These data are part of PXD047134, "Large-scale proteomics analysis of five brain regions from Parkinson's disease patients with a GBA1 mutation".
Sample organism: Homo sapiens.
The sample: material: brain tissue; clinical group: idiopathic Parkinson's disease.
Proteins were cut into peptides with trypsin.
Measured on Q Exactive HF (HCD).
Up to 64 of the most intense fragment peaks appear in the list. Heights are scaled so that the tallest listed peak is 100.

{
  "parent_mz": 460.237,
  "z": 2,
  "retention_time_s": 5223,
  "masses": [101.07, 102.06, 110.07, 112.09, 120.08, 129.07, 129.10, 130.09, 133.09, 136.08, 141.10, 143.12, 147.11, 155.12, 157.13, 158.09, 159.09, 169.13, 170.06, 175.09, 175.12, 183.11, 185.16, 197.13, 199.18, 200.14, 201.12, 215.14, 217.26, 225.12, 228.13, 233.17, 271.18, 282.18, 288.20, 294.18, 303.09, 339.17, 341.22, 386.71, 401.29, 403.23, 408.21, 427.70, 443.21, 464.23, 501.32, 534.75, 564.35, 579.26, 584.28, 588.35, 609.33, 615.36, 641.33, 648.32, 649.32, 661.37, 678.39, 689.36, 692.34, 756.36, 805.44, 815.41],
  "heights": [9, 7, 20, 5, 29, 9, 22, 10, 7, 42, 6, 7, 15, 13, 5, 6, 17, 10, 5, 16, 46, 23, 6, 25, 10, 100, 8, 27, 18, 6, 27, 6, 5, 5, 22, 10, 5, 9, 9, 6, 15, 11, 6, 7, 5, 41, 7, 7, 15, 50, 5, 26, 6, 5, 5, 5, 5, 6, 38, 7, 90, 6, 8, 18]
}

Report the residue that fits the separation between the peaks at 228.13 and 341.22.
Delta = 113.09; match: leucine or isoleucine (L/I) (residue mass 113.08).

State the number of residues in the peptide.
Its length is 8 residues.

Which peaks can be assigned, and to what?
175.12 (y1 +R) | 464.23 (y4 +SMA) | 579.26 (y5 +D) | 692.34 (y6 +L) | 228.13 (b2 +NL) | 341.22 (b3 +L) | 158.09 (y1-NH3) | 200.14 (a2) | 112.09 (imm(R-NH3))

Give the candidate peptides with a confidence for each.
NLLDSMAR
Probability correct: 0.99

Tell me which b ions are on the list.
b2 and b3.

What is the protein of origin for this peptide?
F-box/LRR-repeat protein 18 (FBXL18, Q96ME1), residues 281 to 288.

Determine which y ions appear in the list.
y1, y4, y5 and y6.

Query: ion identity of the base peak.
At m/z 200.14: a2, corresponding to the first 2 residues (NL), charge 1+, minus CO.